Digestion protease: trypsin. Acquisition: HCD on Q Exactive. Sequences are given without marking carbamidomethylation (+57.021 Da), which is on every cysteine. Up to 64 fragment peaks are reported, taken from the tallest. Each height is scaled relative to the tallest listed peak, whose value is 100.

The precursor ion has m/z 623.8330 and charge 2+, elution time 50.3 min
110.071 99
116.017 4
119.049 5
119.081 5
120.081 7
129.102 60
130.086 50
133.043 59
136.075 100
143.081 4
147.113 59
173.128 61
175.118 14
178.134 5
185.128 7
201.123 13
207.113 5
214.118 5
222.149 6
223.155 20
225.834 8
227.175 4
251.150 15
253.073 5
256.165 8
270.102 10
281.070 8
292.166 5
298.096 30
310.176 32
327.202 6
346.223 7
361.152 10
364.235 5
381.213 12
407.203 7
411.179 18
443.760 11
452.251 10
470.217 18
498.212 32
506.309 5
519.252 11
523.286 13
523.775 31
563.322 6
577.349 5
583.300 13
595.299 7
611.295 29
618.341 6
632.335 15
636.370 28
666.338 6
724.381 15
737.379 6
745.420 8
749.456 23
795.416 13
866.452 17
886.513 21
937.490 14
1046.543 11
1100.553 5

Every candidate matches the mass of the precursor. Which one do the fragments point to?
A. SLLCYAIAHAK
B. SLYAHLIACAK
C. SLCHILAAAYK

The answer is C.

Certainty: very strong, 99%
Fragment annotation: 136.075 imm Y; 110.071 imm H; 173.128 a2; 129.102 y1-18; 133.043 imm C(cam); 147.113 y1; 130.086 y1-17; 310.176 y2; 498.212 b4; 523.775 y9^2+; 298.096 internal CH; 611.295 b5; 636.370 y6; 749.456 y7; 886.513 y8; 223.155 internal HI-28; 411.179 internal LCH; 470.217 a4; 866.452 b8; 724.381 b6; 251.150 internal HI; 937.490 b9; 201.123 b2; 795.416 b7; 583.300 a5; 523.286 y5; 381.213 y3; 443.760 y8^2+; 1046.543 y9; 270.102 internal CH-28; 452.251 y4; 361.152 b3; 256.165 internal LAA; 185.128 internal LA; 327.202 internal LAAA; 292.166 y2-18; 214.118 internal AAA; 364.235 internal HIL; 1100.553 b10; 227.175 internal IL; 143.081 internal AA